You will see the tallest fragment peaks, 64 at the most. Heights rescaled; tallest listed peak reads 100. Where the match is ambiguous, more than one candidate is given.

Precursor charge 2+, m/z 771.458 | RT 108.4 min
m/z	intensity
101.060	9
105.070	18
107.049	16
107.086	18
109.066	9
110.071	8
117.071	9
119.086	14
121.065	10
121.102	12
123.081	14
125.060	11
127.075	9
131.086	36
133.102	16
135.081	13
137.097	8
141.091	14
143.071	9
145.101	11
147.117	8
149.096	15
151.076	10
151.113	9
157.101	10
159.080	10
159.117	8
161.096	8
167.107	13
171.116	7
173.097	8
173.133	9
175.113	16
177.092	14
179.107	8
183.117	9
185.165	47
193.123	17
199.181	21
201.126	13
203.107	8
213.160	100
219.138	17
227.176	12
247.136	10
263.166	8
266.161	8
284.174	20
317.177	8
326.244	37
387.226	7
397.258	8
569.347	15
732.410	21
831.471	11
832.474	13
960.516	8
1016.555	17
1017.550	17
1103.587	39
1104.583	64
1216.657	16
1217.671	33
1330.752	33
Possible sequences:
  LVLLSGQVYTALHK, 0.99
Molecular formula: C72H120N18O19; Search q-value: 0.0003; Source protein: 2-oxoglutarate dehydrogenase, mitochondrial (KGD1, P20967); Location: 893-906; Taxon: Saccharomyces cerevisiae; Stretches of unproven order: L1-V2, G6-Q7, T10-A11, H13-K14
Peak identities:
  213.160 b2
  185.165 a2
  1103.587 y10
  326.244 b3
  732.410 y6
  284.174 y2
  1017.550 y9+i
  1016.555 y9
  1216.657 y11
  569.347 y5
  831.471 y7
  397.258 y3
  110.071 immonium H
  266.161 y2-18

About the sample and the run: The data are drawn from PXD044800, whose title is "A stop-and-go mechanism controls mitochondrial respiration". Sample from Saccharomyces cerevisiae. Mitochondria solubilised in digitonin for blue-native PAGE slices, or in Laemmli buffer for SDS-PAGE sections; in-gel tryptic digestion; nano-LC C18 reversed phase; Orbitrap Exploris 480, positive mode, data-dependent HCD MS/MS, label-free. The sample: material: mitochondria. The digestion used trypsin. Instrument for these spectra: Orbitrap Exploris 480.